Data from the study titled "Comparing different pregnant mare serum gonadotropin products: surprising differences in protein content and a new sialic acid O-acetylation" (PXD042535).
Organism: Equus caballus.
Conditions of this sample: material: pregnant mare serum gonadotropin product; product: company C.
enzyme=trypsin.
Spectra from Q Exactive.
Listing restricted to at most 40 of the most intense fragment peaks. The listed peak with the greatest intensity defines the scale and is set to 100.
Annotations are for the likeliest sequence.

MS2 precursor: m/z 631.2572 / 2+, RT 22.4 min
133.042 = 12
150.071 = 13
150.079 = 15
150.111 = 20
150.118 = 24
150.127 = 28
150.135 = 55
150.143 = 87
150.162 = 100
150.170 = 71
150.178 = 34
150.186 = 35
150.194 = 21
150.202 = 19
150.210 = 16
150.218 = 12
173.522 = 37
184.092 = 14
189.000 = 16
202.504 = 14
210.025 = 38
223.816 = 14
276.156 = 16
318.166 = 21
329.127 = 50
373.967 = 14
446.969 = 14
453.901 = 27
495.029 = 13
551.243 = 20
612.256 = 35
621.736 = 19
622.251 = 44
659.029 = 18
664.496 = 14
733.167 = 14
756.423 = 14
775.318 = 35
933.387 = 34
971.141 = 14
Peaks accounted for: 133.042 [a1], 329.127 [b3], 551.243 [y10^2], 612.256 [y5], 622.251 [parent-H2O^2], 775.318 [y6], 933.387 [y8]
Ranked matches:
1. C(+57.02)PAGTYGYGC(+57.02)R - 0.65